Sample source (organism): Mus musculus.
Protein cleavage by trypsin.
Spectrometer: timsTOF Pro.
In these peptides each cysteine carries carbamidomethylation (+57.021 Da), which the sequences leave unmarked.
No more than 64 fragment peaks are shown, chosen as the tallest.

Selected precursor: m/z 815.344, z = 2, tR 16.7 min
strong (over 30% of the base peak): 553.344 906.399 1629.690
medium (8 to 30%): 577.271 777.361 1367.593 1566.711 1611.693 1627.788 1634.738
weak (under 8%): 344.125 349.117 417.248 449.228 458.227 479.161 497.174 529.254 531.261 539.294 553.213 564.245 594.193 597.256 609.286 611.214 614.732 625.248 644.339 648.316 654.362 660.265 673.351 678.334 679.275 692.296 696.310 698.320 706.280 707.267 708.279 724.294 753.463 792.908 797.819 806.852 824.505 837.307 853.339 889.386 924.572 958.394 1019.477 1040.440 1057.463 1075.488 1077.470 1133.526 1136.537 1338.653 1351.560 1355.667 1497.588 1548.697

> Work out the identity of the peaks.
349.117 int(SM(ox)N)
417.248 y(3)
479.161 b(4)-18
497.174 b(4)
577.271 y(4)
594.193 b(5)-17
611.214 b(5)
648.316 y(5)
706.280 b(6)-18
707.267 b(6)-17
724.294 b(6)
777.361 y(6)
853.339 b(7)
889.386 y(7)-17
906.399 y(7)
1019.477 y(8)
1133.526 y(9)
1367.593 y(11)
1629.690 p

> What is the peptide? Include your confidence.
FDSM(ox)NLEEACLER
Probability correct: 99%
Runners-up: none in contention

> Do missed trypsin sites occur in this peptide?
No site was missed.

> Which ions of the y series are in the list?
y3, y4, y5, y6, y7, y8, y9 and y11.

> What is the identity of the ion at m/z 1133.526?
m/z 1133.526 is labelled y(9), which refers to the last 9 residues (NLEEACLER), charge 1+.

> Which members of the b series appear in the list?
b4, b5, b6 and b7.